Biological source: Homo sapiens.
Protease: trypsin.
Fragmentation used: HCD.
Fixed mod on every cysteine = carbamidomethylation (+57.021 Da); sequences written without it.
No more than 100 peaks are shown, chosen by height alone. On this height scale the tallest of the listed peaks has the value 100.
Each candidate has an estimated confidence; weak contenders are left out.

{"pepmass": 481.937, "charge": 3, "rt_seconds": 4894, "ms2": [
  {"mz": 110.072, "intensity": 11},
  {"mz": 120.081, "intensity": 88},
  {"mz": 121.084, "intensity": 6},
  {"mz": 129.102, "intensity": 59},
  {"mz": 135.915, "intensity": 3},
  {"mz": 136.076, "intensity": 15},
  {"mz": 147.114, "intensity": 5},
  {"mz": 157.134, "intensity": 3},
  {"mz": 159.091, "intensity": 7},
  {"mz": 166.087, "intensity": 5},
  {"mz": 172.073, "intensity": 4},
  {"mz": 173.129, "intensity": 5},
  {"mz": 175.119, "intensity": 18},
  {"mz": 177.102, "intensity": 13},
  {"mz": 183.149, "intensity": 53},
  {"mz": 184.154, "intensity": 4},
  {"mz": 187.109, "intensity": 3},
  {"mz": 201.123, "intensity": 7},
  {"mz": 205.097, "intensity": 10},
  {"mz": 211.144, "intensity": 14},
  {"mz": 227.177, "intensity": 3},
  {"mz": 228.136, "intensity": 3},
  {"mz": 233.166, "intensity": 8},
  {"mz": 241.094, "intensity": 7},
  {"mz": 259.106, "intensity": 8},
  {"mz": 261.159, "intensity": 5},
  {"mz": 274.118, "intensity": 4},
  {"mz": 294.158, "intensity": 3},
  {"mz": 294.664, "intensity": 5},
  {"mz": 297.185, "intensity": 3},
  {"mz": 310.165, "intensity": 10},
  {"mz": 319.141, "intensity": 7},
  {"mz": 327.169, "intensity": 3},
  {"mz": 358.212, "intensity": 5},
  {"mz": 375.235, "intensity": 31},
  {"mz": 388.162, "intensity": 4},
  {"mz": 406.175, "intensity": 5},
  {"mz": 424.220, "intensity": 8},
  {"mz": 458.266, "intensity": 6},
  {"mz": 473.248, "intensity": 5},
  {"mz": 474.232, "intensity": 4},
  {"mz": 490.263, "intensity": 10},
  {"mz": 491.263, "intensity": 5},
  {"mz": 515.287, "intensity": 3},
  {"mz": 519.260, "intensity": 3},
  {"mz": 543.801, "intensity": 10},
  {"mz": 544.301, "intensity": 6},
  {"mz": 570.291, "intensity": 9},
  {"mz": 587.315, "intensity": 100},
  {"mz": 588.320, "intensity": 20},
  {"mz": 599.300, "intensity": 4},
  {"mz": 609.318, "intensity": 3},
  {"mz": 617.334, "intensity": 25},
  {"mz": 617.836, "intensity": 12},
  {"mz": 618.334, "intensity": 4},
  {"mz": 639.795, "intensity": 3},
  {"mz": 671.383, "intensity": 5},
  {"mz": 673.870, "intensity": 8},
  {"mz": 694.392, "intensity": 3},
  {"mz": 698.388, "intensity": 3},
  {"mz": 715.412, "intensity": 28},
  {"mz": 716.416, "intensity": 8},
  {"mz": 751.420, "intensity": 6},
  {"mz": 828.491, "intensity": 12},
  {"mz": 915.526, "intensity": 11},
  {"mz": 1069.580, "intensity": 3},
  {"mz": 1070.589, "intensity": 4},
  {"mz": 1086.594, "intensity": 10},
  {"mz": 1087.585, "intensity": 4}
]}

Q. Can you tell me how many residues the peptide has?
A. Its length is 13 residues.

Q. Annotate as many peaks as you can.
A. 175.119 y1 +R, 375.235 y3 +SL, 490.263 y4 +D, 587.315 y5 +P, 294.158 y5++, 715.412 y6 +K, 828.491 y7 +L, 915.526 y8 +S, 458.266 y8++, 515.287 y9++ +N, 1086.594 y10 +G, 543.801 y10++, 617.334 y11++ +F, 673.870 y12++ +L, 211.144 b2 +PL, 358.212 b3 +F, 1069.580 b10, 570.291 y5-NH3, 698.388 y6-NH3, 183.149 a2, 172.073 internal-GN, 173.129 internal-SL-CO, 177.102 internal-FG-CO, 201.123 internal-SL, 205.097 internal-FG, 233.166 internal-LF-CO, 241.094 internal-GNS-H2O, 259.106 internal-GNS, 261.159 internal-LF, 319.141 internal-FGN, 406.175 internal-FGNS, 120.081 Imm-F, 121.084 Imm-F M+1, 184.154 a2 M+1, 491.263 y4 M+1, 544.301 y10++ M+1, 588.320 y5 M+1, 617.836 y11++ M+1, 618.334 y11++ M+2, 716.416 y6 M+1, 1070.589 b10 M+1

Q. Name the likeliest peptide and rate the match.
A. {"PLFGNSLKPDSLR": "high"}

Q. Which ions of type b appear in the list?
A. b2, b3 and b10.

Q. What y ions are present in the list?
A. y1, y3, y4, y5, y6, y7, y8, y9, y10, y11 and y12.

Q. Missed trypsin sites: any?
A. No site was missed.